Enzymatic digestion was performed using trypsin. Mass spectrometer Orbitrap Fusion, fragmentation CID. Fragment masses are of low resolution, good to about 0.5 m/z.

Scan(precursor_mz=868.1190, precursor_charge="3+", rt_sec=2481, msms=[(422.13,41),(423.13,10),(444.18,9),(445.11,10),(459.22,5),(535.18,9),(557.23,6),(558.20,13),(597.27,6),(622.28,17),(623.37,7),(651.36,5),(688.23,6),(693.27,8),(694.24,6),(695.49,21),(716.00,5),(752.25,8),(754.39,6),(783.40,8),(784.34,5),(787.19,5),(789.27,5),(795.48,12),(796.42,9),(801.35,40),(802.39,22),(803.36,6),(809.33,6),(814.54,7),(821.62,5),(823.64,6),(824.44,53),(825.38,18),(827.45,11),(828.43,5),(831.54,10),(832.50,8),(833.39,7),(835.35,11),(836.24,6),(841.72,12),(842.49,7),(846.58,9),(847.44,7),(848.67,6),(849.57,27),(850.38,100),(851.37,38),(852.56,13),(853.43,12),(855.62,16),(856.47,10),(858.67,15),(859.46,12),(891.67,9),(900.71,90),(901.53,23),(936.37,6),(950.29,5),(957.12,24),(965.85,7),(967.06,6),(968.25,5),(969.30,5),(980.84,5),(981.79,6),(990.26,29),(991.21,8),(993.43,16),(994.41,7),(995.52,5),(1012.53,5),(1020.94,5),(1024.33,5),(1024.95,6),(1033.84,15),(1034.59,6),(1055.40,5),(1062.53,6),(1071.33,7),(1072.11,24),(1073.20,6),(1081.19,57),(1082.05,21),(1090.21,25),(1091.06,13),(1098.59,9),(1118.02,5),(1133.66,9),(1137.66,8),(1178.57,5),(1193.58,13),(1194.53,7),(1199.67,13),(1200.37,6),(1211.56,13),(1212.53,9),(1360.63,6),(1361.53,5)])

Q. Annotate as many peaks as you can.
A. 422.13 [y3+ +SC(cam)R]; 535.18 [y4+ +I]; 622.28 [y5+ +S]; 693.27 [y6+ +A]; 936.37 [y8+ +DQ]; 993.43 [y9+ +G]; 1193.58 [y11+ +SL]; 695.49 [y13++ +PV]; 752.25 [y14++ +L]; 795.48 [y15++ +S]; 900.71 [y17++ +PL]; 891.67 [b17++ or y17-H2O++]; 423.13 [y3+ isotope]; 623.37 [y5+ isotope]; 994.41 [y9+ isotope]; 1194.53 [y11+ isotope]

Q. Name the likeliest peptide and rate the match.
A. DILMTQTPLSLPVSLGDQASISC(cam)R [90%]